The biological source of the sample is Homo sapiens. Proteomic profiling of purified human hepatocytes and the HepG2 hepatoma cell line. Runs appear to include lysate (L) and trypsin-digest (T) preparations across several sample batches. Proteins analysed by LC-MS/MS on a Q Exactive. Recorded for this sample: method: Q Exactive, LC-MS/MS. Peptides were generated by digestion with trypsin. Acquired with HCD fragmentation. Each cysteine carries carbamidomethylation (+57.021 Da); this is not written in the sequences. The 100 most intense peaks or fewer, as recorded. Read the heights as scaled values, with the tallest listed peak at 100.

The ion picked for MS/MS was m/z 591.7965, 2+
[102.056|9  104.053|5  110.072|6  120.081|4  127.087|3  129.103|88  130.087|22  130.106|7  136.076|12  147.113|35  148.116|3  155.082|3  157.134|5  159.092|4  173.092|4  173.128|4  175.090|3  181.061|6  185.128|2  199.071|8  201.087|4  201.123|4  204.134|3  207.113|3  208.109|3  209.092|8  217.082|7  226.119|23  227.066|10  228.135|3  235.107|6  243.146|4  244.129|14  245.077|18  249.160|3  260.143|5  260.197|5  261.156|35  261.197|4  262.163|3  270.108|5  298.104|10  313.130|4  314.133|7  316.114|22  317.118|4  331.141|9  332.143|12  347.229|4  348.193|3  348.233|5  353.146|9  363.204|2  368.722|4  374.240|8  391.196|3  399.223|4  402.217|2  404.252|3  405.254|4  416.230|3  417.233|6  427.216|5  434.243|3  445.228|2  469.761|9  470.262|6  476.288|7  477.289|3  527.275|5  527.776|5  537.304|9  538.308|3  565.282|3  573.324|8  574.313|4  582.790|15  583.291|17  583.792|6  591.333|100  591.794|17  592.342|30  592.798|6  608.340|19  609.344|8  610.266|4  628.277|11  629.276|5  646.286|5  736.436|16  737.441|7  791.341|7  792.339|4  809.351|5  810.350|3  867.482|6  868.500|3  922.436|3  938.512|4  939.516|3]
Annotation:
ion	m/z
y1 +K	147.113
y2 +N	261.156
y3 +I	374.240
y4 +Y	537.304
y5 +A	608.340
y6 +K	736.436
y6^2	368.722
y7 +M	867.482
y7^2	434.243
y8 +A	938.512
y8^2	469.761
y9^2 +D	527.275
b2 +ED	245.077
b3 +A	316.114
b6 +MKA	646.286
b7 +Y	809.351
b8 +I	922.436
y1-H2O	129.103
y1-NH3	130.087
y2-H2O	243.146
y2-NH3	244.129
b2-H2O	227.066
b3-H2O	298.104
b6-H2O	628.277
b7-H2O	791.341
a1	102.056
a2	217.082
precursor-H2O^2	582.790
precursor^2	591.794
int AY-CO	207.113
int IN	228.135
int AY	235.107
int MK	260.143
int AYI	348.193
int KAY	363.204
int YIN	391.196
int AMKA	402.217
int KAYI	476.288
imm M	104.053
imm Y	136.076
y1-H2O isotope	130.106
y1 isotope	148.116
b3 isotope	317.118
y8^2 isotope	470.262
int KAYI isotope	477.289
y9^2 isotope	527.776
y4 isotope	538.308
precursor-H2O^2 isotope	583.291
precursor-H2O^2 2nd isotope	583.792
y5 isotope	609.344
b6-H2O isotope	629.276
y6 isotope	737.441
b7-H2O isotope	792.339
b7 isotope	810.350
y8 isotope	939.516
Interpretation: EDAMKAYINK
Match confidence: 99%
PTMs: none; Chemical formula: C51H83N13O17S; Theoretical neutral mass: 1181.5751 Da; Precursor mass error: +2.9 ppm; Cleavages seen: 9 of 9; Source protein: Acyl-CoA-binding protein (DBI, P07108); Location: 68-77; Taxon: Homo sapiens; Order not fixed by the main ion series: none